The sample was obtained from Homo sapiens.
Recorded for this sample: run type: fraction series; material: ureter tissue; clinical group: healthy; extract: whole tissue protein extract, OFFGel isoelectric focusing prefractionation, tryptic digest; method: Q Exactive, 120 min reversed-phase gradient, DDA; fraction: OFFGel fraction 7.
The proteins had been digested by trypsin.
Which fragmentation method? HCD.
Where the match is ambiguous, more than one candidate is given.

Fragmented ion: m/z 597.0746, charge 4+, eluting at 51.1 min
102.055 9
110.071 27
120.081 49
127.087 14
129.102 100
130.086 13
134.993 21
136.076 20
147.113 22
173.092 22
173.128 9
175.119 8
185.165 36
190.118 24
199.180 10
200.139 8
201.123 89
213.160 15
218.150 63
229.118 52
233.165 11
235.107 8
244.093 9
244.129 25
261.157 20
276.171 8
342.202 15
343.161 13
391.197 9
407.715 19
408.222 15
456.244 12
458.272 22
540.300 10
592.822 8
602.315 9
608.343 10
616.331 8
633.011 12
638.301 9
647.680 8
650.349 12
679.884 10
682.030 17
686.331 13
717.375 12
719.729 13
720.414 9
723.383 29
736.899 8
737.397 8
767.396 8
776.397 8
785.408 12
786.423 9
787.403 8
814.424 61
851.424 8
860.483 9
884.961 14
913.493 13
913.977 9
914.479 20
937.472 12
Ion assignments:
y1+ 147.113
y2+ 218.150
y6+ 717.375
y7+ 814.424
y7++ 407.715
y8+ 913.493
y12++ 679.884
y16++ 884.961
y17+++ 633.011
y18+++ 682.030
y19+++ 719.729
b2+ 229.118
b3+ 342.202
b13++ 736.899
b19+++ 723.383
y1-H2O+ 129.102
y1-NH3+ 130.086
y2-H2O+ 200.139
a2+ 201.123
precursor-NH3++++ 592.822
KD internal 244.129
FK internal 276.171
FKD internal 391.197
imm(H) 110.071
imm(F) 120.081
b13++ M+1 737.397
ID: DLLFKDSAHGFLKVPPRMDAK, confident
Precursor error: +0.8 ppm; Explained intensity: 59%; From protein: Serotransferrin (TF, P02787); Protein positions: 311-331; Organism: Homo sapiens; Measured neutral mass: 2384.269 Da; Order taken from the database: D1-L2, D6-H9, G10-K13, P16-D19